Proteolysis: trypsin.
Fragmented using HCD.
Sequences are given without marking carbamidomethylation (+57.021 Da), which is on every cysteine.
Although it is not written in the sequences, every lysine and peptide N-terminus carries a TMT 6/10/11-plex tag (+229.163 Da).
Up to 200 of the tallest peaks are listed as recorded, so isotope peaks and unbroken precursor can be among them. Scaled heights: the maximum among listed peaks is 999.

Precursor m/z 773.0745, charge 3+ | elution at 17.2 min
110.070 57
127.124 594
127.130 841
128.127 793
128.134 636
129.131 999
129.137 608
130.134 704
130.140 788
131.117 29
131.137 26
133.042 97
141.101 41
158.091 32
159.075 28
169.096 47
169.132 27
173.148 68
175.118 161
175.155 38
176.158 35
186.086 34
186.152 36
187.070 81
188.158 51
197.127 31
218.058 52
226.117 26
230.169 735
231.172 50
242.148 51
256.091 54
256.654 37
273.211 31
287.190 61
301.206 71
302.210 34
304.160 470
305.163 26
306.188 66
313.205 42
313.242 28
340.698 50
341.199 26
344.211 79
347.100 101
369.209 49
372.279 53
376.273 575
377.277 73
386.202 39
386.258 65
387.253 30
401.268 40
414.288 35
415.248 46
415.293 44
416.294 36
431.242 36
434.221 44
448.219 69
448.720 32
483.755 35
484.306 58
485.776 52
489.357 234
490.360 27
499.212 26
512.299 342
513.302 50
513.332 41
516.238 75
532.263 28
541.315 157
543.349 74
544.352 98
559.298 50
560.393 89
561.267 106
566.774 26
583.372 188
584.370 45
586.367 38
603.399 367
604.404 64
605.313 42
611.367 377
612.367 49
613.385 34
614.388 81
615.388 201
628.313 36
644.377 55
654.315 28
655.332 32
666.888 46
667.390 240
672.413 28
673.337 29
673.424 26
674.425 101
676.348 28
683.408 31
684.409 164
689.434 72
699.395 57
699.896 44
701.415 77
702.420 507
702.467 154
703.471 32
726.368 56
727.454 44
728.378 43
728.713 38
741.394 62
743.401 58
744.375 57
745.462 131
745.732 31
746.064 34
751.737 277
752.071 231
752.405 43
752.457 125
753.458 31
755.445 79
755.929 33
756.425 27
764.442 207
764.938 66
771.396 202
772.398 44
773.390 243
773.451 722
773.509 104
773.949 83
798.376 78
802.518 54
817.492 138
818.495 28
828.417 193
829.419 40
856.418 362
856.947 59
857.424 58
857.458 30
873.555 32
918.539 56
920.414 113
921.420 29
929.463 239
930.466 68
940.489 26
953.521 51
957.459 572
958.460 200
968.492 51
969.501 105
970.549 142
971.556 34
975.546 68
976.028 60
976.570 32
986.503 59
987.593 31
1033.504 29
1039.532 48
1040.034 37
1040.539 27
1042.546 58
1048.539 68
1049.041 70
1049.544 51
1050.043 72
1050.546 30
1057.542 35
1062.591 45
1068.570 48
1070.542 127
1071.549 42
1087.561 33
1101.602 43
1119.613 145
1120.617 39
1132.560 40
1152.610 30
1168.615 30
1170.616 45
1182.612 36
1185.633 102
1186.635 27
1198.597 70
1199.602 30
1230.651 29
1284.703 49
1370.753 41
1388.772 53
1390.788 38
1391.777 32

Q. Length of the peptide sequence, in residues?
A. A total of 18 residues.

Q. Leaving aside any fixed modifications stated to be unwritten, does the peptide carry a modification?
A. No, none to report.

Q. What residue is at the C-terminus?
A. It is lysine (K).

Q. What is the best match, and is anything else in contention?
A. GPQVCGELQGSGTDVNLK [0.99]

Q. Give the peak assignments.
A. 127.124 = tag reporter, 127.130 = tag reporter, 128.127 = tag reporter, 128.134 = tag reporter, 129.131 = tag reporter, 129.137 = tag reporter, 130.134 = tag reporter, 130.140 = tag reporter, 131.137 = tag reporter, 133.042 = imm C(cam), 230.169 = intact tag, 231.172 = intact tag isotope, 287.190 = b1, 347.100 = int. CGE, 376.273 = y1, 377.277 = y1 isotope, 386.202 = int. LQGS, 484.306 = a3, 489.357 = y2, 490.360 = y2 isotope, 512.299 = b3, 513.302 = b3 isotope, 583.372 = a4, 586.367 = y3-NH3, 603.399 = y3, 604.404 = y3 isotope, 611.367 = b4, 612.367 = b4 isotope, 702.467 = y4, 703.471 = y4 isotope, 743.401 = a5, 771.396 = b5, 772.398 = b5 isotope, 817.492 = y5, 818.495 = y5 isotope, 828.417 = b6, 829.419 = b6 isotope, 918.539 = y6, 929.463 = a7, 930.466 = a7 isotope, 957.459 = b7, 958.460 = b7 isotope, 1042.546 = a8, 1062.591 = y8, 1070.542 = b8, 1071.549 = b8 isotope, 1101.602 = y9-H2O, 1119.613 = y9, 1120.617 = y9 isotope, 1198.597 = b9, 1199.602 = b9 isotope, 1230.651 = y10-NH3

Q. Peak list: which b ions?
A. b1, b3, b4, b5, b6, b7, b8 and b9.

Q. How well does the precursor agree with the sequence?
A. Taking 773.0789 as the calculated m/z, the error equals -5.7 ppm.

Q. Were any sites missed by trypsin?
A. Zero.

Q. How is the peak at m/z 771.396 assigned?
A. The peak at m/z 771.396 belongs to b5, i.e. the first 5 residues (GPQVC), charge 1+.